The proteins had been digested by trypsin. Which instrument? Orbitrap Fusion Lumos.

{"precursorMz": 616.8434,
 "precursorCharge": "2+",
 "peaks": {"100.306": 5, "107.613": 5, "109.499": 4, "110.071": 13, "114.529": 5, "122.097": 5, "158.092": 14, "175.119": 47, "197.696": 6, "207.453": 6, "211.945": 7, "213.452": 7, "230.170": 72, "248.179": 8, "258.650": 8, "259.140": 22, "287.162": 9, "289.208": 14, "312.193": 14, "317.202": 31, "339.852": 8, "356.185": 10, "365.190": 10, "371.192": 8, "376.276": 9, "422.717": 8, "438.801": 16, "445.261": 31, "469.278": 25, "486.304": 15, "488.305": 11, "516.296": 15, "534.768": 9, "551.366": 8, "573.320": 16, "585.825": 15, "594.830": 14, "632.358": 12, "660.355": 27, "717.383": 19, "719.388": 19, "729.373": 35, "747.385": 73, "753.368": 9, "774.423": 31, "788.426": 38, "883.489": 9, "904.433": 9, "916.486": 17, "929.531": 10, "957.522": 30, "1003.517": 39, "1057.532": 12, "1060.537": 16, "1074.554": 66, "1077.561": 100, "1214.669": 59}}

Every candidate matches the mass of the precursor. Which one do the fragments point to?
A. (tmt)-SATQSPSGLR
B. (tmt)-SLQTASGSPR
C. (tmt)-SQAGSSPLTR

Candidate C, (tmt)-SQAGSSPLTR. Count of matched b and y ions: 3 for A, 3 for B and 12 for C.

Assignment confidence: very strong
Ion assignments: y1 175.119; y4 486.304; y7 717.383; y8 788.426; y9 916.486; b1 317.202; b2 445.261; b3 516.296; b4 573.320; b5 660.355; b6 747.385; b8 957.522; y1-NH3 158.092; y2-NH3 259.140; y4-NH3 469.278; b6-H2O 729.373; a1 289.208; a3 488.305; a5 632.358; a6 719.388; a8 929.531; internal-PLT 312.193; cleaved tag 230.170